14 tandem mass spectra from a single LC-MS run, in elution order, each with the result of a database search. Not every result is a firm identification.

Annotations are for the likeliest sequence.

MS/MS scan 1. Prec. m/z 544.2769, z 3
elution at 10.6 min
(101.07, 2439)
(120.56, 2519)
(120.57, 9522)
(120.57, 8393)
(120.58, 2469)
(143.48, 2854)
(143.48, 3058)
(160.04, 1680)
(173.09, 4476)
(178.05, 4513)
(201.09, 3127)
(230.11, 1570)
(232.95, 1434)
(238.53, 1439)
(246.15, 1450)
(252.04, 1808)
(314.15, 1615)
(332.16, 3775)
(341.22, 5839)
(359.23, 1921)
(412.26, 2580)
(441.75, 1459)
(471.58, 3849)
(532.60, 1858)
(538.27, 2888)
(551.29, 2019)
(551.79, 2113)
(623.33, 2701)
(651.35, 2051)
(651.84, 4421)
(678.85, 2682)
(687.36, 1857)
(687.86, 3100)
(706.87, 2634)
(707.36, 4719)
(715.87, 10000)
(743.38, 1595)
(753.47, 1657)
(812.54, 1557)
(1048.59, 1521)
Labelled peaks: none
Proposed peptide: unknown

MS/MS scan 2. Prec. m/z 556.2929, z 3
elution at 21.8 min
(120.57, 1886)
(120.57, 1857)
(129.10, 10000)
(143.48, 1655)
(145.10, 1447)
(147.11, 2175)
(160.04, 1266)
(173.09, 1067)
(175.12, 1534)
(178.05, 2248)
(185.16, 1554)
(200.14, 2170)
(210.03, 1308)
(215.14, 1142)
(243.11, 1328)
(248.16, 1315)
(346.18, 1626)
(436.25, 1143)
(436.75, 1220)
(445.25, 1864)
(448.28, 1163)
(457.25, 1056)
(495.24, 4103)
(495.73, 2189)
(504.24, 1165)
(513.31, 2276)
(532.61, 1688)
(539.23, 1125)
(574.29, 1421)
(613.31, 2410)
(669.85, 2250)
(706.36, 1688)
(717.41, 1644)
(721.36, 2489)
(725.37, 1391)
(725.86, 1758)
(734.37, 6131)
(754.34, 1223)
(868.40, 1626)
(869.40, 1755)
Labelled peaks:
147.11  y1
248.16  y2
448.28  y4
613.31  y10^2+
669.85  y11^2+
734.37  y12^2+
532.61  y13^3+
200.14  b2
129.10  y1-H2O
725.37  y12-H2O^2+
725.86  y12-H2O^2+ isotope
Proposed peptide: AKEIAEK[Carbamidomethyl]YNDTVTK
Reliability: doubtful
Other possibilities: AKEIAEKYND[Carbamidomethyl]TVTK (doubtful); AKEIAE[Carbamidomethyl]KYNDTVTK (doubtful)
The fragments leave the site open.

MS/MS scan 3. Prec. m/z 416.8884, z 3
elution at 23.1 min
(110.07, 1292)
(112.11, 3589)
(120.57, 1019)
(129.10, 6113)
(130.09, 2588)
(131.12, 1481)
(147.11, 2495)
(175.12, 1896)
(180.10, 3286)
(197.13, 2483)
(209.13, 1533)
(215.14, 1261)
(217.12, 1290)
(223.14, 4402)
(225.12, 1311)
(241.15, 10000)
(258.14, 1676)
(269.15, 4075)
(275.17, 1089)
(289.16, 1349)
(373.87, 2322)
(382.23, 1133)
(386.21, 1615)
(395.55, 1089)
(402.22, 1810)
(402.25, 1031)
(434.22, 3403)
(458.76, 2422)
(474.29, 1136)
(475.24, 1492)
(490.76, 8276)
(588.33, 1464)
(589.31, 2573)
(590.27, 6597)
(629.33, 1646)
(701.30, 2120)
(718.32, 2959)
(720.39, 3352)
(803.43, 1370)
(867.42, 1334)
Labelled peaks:
147.11  y1
275.17  y2
720.39  y6
867.42  y7
434.22  y7^2+
490.76  y8^2+
269.15  b2
382.23  b3
129.10  y1-H2O
130.09  y1-NH3
258.14  y2-NH3
803.43  y7-CH4SO
402.22  y7-CH4SO^2+
458.76  y8-CH4SO^2+
241.15  a2
395.55  prec-CH4SO^3+
Proposed peptide: [Delta:H(2)C(2)]-ELIM[Oxidation]STKEQK
Reliability: fairly confident
Order not shown by the fragments: E1-L2, S5-E8

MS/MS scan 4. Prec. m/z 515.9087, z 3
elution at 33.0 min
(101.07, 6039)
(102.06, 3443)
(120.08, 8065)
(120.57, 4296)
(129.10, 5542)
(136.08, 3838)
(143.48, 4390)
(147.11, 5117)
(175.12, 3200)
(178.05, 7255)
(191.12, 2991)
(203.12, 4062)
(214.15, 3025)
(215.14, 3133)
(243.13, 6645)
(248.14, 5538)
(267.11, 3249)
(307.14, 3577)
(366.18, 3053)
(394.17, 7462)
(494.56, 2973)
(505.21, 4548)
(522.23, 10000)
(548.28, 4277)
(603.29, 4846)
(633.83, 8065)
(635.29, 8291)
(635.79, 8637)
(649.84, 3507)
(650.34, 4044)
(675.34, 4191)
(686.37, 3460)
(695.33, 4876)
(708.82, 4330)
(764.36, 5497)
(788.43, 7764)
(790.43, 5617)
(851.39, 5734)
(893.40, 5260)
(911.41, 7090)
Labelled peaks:
147.11  y1
307.14  y2
394.17  y3
522.23  y4
764.36  y6
851.39  y7
267.11  b2
366.18  b3
695.33  b6
911.41  b8
129.10  y1-H2O
505.21  y4-NH3
548.28  b5-H2O
893.40  b8-H2O
102.06  a1
101.07  imm(Q)
Proposed peptide: EHVSIESEIQSC[Carbamidomethyl]K
Reliability: fairly confident
Order not shown by the fragments: E1-H2, S4-E6

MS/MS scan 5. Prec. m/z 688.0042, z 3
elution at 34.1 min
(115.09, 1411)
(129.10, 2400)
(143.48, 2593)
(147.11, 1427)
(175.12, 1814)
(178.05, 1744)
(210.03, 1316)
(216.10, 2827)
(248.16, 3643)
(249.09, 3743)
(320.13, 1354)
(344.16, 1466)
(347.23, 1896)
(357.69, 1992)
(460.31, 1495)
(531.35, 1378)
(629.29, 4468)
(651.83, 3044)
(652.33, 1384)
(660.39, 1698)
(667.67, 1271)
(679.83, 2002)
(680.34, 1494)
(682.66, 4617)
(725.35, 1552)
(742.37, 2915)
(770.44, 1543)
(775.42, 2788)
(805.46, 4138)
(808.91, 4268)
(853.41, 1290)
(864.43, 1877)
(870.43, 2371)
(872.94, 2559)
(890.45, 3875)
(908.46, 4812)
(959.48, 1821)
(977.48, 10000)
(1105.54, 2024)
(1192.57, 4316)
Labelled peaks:
147.11  y1
248.16  y2
347.23  y3
460.31  y4
531.35  y5
660.39  y6
775.42  y7
890.45  y8
977.48  y9
1105.54  y10
1192.57  y11
344.16  b4
629.29  b6
742.37  b7
870.43  b8
129.10  y1-H2O
725.35  b7-NH3
853.41  b8-NH3
115.09  a2
216.10  int. QS
Proposed peptide: AANSK[Acetyl]DIQSQSDDEALVTK
Reliability: leaning
Other possibilities: [Acetyl]-AANSKDIQSQSDDEALVTK (doubtful)
The fragments leave the site open.

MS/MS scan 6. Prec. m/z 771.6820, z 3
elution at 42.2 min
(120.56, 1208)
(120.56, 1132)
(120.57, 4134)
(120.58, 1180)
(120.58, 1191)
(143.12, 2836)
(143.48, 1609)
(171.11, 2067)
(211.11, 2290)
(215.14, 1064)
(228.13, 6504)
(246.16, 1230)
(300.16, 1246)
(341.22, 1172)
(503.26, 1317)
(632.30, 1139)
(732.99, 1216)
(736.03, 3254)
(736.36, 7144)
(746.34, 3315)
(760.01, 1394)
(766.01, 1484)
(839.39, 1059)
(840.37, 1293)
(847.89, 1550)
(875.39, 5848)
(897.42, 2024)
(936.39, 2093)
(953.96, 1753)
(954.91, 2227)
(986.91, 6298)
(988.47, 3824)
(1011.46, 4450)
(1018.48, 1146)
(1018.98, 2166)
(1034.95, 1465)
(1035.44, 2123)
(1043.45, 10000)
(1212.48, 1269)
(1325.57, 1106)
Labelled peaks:
246.16  y2
503.26  y4
632.30  y5
746.34  y6
875.39  y7
988.47  y8
936.39  y15^2+
986.91  y16^2+
1043.45  y17^2+
228.13  b2
341.22  b3
1212.48  b10
1325.57  b11
954.91  y16-CH4SO^2+
1011.46  y17-CH4SO^2+
1034.95  y17-NH3^2+
211.11  b2-NH3
766.01  prec-NH3^3+
215.14  int. LT
Proposed peptide: VQLTQM[Oxidation]DDDQLLENEQEAR with a sodium ion in place of a proton (+21.982 Da); the site is not settled
Reliability: fairly confident

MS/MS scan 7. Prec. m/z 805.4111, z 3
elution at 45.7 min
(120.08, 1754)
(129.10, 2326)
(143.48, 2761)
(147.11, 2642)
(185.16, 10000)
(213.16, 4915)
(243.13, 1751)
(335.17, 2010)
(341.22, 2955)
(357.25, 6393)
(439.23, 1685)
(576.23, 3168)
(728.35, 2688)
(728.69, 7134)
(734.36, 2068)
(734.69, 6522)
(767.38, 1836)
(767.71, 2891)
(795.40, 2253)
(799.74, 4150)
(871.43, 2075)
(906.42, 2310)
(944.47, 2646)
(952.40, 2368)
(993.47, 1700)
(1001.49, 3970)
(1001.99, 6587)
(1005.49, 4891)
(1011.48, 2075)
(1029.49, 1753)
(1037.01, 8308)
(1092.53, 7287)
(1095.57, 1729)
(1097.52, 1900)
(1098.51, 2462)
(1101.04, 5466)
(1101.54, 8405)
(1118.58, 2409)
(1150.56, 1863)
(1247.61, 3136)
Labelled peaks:
147.11  y1
357.25  y3
1095.57  y9
871.43  y14^2+
1001.99  y16^2+
1101.54  y18^2+
767.71  y19^3+
213.16  b2
341.22  b3
1029.49  b17^2+
129.10  y1-H2O
993.47  y16-NH3^2+
1092.53  y18-H2O^2+
185.16  a2
799.74  prec-NH3^3+
120.08  imm(F)
Proposed peptide: IVQANFNC[Carbamidomethyl]K[Carboxymethyl]SVEEHETLPLK
Reliability: doubtful

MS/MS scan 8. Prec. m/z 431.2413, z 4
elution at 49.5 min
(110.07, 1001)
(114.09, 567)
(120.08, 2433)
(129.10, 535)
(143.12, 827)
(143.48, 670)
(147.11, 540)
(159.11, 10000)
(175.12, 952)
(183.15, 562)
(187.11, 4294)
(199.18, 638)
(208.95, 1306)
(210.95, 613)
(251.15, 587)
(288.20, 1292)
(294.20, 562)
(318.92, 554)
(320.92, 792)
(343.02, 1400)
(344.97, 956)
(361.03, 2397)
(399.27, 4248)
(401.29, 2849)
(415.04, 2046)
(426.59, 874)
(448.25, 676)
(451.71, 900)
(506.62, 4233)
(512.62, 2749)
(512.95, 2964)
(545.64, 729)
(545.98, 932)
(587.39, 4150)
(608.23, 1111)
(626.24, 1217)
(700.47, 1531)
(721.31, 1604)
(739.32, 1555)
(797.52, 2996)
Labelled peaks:
175.12  y1
288.20  y2
401.29  y3
587.39  y4
294.20  y4^2+
700.47  y5
797.52  y6
399.27  y6^2+
426.59  y10^3+
512.62  y12^3+
545.64  y13^3+
187.11  b2
159.11  a2
110.07  imm(H)
512.95  y12^3+ isotope
545.98  y13^3+ isotope
Proposed peptide: SVEEHETLPLK[Carboxymethyl]IIR
Reliability: leaning

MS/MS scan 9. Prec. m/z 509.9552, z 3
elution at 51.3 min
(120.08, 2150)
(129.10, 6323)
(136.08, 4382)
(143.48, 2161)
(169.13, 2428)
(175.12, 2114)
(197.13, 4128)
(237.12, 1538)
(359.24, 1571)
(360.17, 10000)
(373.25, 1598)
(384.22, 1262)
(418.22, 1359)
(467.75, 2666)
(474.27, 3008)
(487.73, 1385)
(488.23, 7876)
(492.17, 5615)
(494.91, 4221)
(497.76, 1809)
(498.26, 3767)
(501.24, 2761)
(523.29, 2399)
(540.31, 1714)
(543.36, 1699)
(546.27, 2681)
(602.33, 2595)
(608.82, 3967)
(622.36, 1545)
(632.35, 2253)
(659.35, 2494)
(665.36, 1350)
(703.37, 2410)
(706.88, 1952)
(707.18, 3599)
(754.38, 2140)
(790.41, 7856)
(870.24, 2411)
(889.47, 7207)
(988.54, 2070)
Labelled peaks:
175.12  y1
359.24  y3
474.27  y4
602.33  y5
703.37  y6
790.41  y7
889.47  y8
988.54  y9
540.31  b6
523.29  b6-NH3
622.36  b7-NH3
129.10  a2
384.22  int. VLGN
Proposed peptide: GVLGNVVVSTQDIAR
Reliability: confident
Order not shown by the fragments: G1-V6, I13-A14

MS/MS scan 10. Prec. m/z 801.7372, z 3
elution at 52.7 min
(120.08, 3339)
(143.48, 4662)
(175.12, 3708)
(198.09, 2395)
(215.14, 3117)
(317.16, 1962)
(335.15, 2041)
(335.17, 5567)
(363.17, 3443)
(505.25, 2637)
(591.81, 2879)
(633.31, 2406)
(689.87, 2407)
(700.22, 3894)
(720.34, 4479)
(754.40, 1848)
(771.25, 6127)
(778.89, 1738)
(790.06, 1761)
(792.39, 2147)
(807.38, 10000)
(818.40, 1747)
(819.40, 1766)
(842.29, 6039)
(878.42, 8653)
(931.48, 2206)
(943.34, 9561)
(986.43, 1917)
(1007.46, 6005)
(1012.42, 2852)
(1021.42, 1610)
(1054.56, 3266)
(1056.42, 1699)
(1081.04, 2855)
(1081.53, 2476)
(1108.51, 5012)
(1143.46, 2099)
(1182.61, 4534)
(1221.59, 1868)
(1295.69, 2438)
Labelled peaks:
175.12  y1
335.15  y2
505.25  y3
633.31  y4
317.16  y4^2+
720.34  y5
807.38  y6
878.42  y7
1007.46  y8
1108.51  y9
1221.59  y10
1081.04  y18^2+
1054.56  b9
1182.61  b10
591.81  b10^2+
1295.69  b11
689.87  b12-H2O^2+
754.40  b13-H2O^2+
215.14  a2
Proposed peptide: ELDALNRELQLTEASSQK[Acetyl]C[Carbamidomethyl]R
Reliability: fairly confident
Order not shown by the fragments: E1-L2, D3-L9

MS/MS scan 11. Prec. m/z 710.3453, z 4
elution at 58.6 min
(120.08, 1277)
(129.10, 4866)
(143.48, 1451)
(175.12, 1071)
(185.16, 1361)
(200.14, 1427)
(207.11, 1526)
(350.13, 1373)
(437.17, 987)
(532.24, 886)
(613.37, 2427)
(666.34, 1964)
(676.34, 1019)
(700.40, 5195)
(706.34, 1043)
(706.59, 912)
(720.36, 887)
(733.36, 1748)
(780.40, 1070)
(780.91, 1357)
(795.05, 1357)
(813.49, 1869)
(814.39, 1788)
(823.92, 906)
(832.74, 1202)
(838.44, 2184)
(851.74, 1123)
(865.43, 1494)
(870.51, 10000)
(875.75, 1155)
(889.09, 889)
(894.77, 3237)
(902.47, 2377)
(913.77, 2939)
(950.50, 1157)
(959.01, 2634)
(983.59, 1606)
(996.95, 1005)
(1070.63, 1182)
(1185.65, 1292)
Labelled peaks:
865.43  y7
851.74  y20^3+
894.77  y21^3+
913.77  y22^3+
129.10  a2
120.08  imm(F)
Proposed peptide: VGELNC[Carbamidomethyl]FEYK[Carbamidomethyl]SPLEIHTIEDM[Oxidation]IK
Reliability: doubtful
Other possibilities: VGELNC[Carbamidomethyl]FEYKSPLEIH[Carbamidomethyl]TIEDM[Oxidation]IK (doubtful); [Carbamidomethyl]-VGELNC[Carbamidomethyl]FEYKSPLEIHTIEDM[Oxidation]IK (doubtful)
The fragments leave the site open.

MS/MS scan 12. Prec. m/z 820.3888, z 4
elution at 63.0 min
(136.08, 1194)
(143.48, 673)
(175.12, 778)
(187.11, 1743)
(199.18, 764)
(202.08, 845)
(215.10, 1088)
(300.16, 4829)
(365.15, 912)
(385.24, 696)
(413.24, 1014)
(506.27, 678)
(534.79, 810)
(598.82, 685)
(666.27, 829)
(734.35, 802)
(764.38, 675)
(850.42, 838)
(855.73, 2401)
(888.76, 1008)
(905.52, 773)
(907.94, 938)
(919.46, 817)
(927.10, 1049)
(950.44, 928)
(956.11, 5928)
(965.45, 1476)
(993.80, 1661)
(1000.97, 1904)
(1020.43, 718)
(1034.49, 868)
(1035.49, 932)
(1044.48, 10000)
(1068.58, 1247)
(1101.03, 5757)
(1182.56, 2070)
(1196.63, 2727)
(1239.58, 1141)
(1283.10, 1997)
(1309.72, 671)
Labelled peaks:
175.12  y1
506.27  y3
919.46  y7
1034.49  y8
764.38  y12^2+
850.42  y14^2+
907.94  y15^2+
965.45  y16^2+
1000.97  y17^2+
1044.48  y18^2+
1101.03  y19^2+
734.35  y19^3+
1182.56  y20^2+
1239.58  y21^2+
1283.10  y22^2+
855.73  y22^3+
888.76  y23^3+
927.10  y24^3+
956.11  y25^3+
993.80  y26^3+
300.16  b3
413.24  b4
1035.49  b28^3+
385.24  a4
187.11  int. VS
202.08  int. SN
215.10  int. DV
365.15  int. SNY
136.08  imm(Y)
Proposed peptide: ADLLSDVSNYISADDTAHDLKDANIDW[Dioxidation]LR
Reliability: fairly confident
Order not shown by the fragments: A1-L3, T16-A17, H18-K21, A23-D26, W27-L28

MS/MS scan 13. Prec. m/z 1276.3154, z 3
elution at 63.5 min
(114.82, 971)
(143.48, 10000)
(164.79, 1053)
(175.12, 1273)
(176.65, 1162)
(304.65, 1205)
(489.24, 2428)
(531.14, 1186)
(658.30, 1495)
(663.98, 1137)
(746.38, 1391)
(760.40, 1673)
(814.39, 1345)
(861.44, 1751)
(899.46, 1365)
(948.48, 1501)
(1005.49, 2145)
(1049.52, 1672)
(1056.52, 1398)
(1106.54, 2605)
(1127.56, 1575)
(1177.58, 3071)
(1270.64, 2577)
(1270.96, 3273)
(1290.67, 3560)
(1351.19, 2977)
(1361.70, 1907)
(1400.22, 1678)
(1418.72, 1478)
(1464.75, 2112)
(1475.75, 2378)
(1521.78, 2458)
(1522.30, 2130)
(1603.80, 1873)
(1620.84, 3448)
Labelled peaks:
175.12  y1
489.24  y4
760.40  y7
861.44  y8
948.48  y9
1049.52  y10
1177.58  y11
1290.67  y12
1418.72  y13
1603.80  y15
1400.22  y26^2+
1464.75  y27^2+
1620.84  y30^2+
658.30  b7
899.46  b9
1127.56  b11
1270.64  prec-NH3^3+
Proposed peptide: SEADALAQLEVGEDVK[Carbamidomethyl]GIDIINAQLQTSTASIDAQR
Reliability: doubtful
Other possibilities: SEADALAQLEVGEDVKGID[Carbamidomethyl]IINAQLQTSTASIDAQR (doubtful); SEADALAQLEVGED[Carbamidomethyl]VKGIDIINAQLQTSTASIDAQR (doubtful)
The fragments leave the site open.

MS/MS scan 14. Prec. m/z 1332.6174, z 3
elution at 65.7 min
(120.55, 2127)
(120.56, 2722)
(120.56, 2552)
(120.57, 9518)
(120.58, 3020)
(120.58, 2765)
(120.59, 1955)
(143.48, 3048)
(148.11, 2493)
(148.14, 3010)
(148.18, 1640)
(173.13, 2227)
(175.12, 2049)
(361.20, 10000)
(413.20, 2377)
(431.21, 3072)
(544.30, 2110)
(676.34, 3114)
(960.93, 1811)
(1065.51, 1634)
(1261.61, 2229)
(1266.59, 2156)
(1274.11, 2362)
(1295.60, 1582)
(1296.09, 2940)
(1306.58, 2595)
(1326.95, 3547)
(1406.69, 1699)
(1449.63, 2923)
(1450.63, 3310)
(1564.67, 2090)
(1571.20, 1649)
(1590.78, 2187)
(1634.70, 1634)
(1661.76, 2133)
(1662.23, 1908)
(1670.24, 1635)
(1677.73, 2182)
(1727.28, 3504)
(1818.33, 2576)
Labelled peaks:
175.12  y1
361.20  y2
676.34  y5
1449.63  y12
1564.67  y13
1677.73  y14
960.93  y16^2+
1295.60  y22^2+
1634.70  y28^2+
1670.24  y29^2+
431.21  b4
544.30  b5
1065.51  b10
1406.69  b13
1590.78  b15
1274.11  b23^2+
1818.33  b33^2+
413.20  b4-H2O
173.13  a2
1326.95  prec-NH3^3+
1450.63  y12 isotope
Proposed peptide: SITEIIAEADNNIPSEQIDKDIDSFSSYSDISDWR and a sodium ion in place of a proton (+21.982 Da), position not fixed by the fragments
Reliability: tentative

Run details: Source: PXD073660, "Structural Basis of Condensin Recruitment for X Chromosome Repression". The biological source of the sample is Caenorhabditis elegans. Experimental condition: treatment: BS3 cross-linking; dose: 0.5 mM BS3; extract: in-gel trypsin digest of cross-linked bands. enzyme=trypsin. Acquired on Orbitrap Ascend.